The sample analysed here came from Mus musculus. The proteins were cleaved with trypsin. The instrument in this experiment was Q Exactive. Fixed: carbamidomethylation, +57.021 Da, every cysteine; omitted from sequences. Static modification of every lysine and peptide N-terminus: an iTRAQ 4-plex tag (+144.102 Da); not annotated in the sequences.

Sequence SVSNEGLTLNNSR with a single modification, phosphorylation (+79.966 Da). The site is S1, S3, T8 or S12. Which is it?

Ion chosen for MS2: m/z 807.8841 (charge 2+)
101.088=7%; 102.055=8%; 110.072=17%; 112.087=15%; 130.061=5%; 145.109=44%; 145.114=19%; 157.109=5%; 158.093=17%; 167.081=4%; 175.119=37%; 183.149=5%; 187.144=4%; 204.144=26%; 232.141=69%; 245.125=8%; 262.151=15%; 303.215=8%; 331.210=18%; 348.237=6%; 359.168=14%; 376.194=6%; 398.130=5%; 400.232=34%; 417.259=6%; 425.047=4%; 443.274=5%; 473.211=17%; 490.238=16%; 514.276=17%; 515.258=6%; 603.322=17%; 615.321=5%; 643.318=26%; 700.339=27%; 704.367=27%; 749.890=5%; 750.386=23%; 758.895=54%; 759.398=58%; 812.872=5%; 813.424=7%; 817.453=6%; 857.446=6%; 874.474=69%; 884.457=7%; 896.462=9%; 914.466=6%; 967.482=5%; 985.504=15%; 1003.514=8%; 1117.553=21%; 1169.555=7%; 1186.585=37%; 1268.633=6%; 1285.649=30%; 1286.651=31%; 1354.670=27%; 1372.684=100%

The site of modification is S3; the peptide is SVS(+79.97)NEGLTLNNSR. The observation of b(1) at 232.141 and b(2) at 331.210 is consistent with S3 and inconsistent with S1. The modification must be on S3, not on T8, to fit y(6) at 704.367, y(8) at 874.474 and y(10) at 1117.553. The fragment evidence, y(6) at 704.367, y(8) at 874.474 and y(10) at 1117.553, agrees with S3 but not with S12.

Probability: 0.99
Ions assigned:
  102.06 E immonium
  112.09 R-NH3 immonium
  145.11 whole tag
  157.11 y(1)-H2O
  158.09 y(1)-NH3
  175.12 y(1)
  204.14 a(1)
  232.14 b(1)
  245.13 y(2)-NH3
  262.15 y(2)
  303.22 a(2)
  331.21 b(2)
  359.17 y(3)-NH3
  376.19 y(3)
  400.23 b(3)-H3PO4
  473.21 y(4)-NH3
  490.24 y(4)
  514.28 b(4)-H3PO4
  603.32 y(5)
  643.32 b(5)-H3PO4
  700.34 b(6)-H3PO4
  704.37 y(6)
  758.90 precursor-H3PO4(2+)
  759.40 precursor-H3PO4(2+) isotope
  813.42 b(7)-H3PO4
  817.45 y(7)
  857.45 y(8)-NH3
  874.47 y(8)
  914.47 b(8)-H3PO4
  985.50 y(9)-H2O
  1003.51 y(9)
  1117.55 y(10)
  1186.59 y(11)-H3PO4
  1285.65 y(12)-H3PO4
  1286.65 y(12)-H3PO4 isotope